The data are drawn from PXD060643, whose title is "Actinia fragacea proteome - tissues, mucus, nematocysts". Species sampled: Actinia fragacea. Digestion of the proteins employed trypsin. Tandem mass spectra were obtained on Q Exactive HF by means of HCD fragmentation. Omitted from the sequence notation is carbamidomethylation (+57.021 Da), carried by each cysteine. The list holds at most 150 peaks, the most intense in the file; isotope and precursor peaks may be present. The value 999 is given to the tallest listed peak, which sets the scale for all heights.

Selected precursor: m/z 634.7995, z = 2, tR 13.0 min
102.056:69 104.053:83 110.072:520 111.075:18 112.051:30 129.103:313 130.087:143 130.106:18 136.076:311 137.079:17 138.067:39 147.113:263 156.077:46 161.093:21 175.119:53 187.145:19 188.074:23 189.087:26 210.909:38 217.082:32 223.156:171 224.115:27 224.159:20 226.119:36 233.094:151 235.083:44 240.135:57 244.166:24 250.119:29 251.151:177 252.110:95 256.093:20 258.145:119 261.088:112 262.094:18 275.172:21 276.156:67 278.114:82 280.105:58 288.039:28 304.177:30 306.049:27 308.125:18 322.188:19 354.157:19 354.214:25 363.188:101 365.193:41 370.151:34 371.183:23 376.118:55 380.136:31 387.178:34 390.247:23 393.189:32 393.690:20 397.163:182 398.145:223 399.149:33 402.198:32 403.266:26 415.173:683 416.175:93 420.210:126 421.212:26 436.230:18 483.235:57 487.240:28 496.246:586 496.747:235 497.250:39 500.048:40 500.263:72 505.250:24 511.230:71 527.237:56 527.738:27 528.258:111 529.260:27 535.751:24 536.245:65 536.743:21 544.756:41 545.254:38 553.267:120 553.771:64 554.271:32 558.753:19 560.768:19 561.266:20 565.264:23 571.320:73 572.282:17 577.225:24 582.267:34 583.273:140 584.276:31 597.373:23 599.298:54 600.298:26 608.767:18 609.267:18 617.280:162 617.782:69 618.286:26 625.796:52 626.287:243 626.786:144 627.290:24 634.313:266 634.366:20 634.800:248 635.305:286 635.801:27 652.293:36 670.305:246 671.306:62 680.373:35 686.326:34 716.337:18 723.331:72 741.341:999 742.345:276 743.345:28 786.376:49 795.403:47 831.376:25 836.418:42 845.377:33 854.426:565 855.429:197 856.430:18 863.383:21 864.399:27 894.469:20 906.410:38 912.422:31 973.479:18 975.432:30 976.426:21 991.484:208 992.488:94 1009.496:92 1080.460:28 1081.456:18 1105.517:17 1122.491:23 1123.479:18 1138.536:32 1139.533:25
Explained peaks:
  147.113 y1 +K
  276.156 y2 +E
  363.188 y3 +S
  420.210 y4 +G
  583.273 y5 +Y
  670.305 y6 +S
  741.341 y7 +A
  854.426 y8 +I
  991.484 y9 +H
  496.246 y9++
  553.267 y10++ +N
  278.114 b2 +YN
  415.173 b3 +H
  528.258 b4 +I
  599.298 b5 +A
  686.326 b6 +S
  906.410 b8 +YG
  1122.491 b10 +SE
  129.103 y1-H2O
  130.087 y1-NH3
  258.145 y2-H2O
  402.198 y4-H2O
  565.264 y5-H2O
  652.293 y6-H2O
  723.331 y7-H2O
  836.418 y8-H2O
  973.479 y9-H2O
  487.240 y9-H2O++
  544.756 y10-NH3++
  261.088 b2-NH3
  397.163 b3-H2O
  398.145 b3-NH3
  511.230 b4-NH3
  582.267 b5-NH3
  831.376 b7-H2O
  975.432 b9-H2O
  250.119 a2
  387.178 a3
  500.263 a4
  625.796 parent-H2O++
  626.287 parent-NH3++
  634.800 parent++
  189.087 internal SE-CO
  217.082 internal SE
  223.156 internal HI-CO
  224.115 internal NH-CO
  251.151 internal HI
  252.110 internal NH
  308.125 internal SYG
  322.188 internal HIA
  365.193 internal NHI
  436.230 internal NHIA
  102.056 Imm-E
  110.072 Imm-H
  136.076 Imm-Y
  111.075 Imm-H M+1
  130.106 y1-H2O M+1
  137.079 Imm-Y M+1
  224.159 internal HI-CO M+1
  262.094 b2-NH3 M+1
  399.149 b3-NH3 M+1
  416.175 b3 M+1
  421.212 y4 M+1
  496.747 y9++ M+1
  497.250 y9++ M+2
  529.260 b4 M+1
  545.254 y10-NH3++ M+1
  553.771 y10++ M+1
  554.271 y10++ M+2
  584.276 y5 M+1
  600.298 b5 M+1
  626.786 parent-NH3++ M+1
  627.290 parent-NH3++ M+2
  635.305 parent++ M+1
  635.801 parent++ M+2
  671.306 y6 M+1
  742.345 y7 M+1
  743.345 y7 M+2
  855.429 y8 M+1
  856.430 y8 M+2
  992.488 y9 M+1
Suggested sequence: YNHIASYGSEK
Match confidence: 0.99
PTMs: none; Elemental formula: C56H81N15O19; Mass error: +0.9 ppm; Share of listed intensity explained: 79%; Bond coverage: 10 of 10; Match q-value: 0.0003; From protein: Elongation factor 1-beta (LOC116294457, A0A6P8HZ19); Residues: 56-66; Measured neutral mass: 1267.584 Da; Order taken from the database: none